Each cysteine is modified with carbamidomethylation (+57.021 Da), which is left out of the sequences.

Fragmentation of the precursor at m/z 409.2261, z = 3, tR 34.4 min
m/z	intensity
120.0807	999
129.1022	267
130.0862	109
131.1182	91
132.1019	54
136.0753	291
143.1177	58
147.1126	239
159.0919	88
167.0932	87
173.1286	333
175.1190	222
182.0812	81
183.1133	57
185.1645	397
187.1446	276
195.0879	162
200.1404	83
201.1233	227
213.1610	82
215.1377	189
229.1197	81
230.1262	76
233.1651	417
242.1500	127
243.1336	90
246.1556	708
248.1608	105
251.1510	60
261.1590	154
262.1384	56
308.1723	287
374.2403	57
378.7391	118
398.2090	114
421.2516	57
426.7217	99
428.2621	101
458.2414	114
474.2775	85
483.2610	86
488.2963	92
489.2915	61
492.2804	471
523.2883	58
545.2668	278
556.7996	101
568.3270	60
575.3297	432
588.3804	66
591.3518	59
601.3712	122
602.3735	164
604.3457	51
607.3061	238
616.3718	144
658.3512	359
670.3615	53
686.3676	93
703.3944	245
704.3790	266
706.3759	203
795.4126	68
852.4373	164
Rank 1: LFIGHLSPDAR 99%
Modifications: none
Theoretical neutral mass: 1224.6615 Da
Backbone bonds with an ion: 9 of 10
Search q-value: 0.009
Precursor neutral mass: 1224.656 Da
Residues the ladder does not order: P8-D9
Labelled peaks: 120.08: immonium F | 246.16: y2 | 233.17: a2 | 658.35: y6 | 308.17: int. IGH | 545.27: y5 | 175.12: y1 | 852.44: y8 | 261.16: b2 | 458.24: y4 | 398.21: y7++ | 556.80: y10++ | 426.72: y8++ | 483.26: y9++ | 795.41: y7 | 568.33: b5 | 374.24: b3

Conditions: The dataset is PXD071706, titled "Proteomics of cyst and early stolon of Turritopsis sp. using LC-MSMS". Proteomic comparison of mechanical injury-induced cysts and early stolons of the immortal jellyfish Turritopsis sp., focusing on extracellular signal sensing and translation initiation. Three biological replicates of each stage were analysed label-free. Conditions of this sample: organism: Turritopsis sp; material: early stolon; treatment: mechanical injury. Protease used: trypsin. The mass spectrometer used was LTQ Orbitrap, with HCD as the fragmentation method.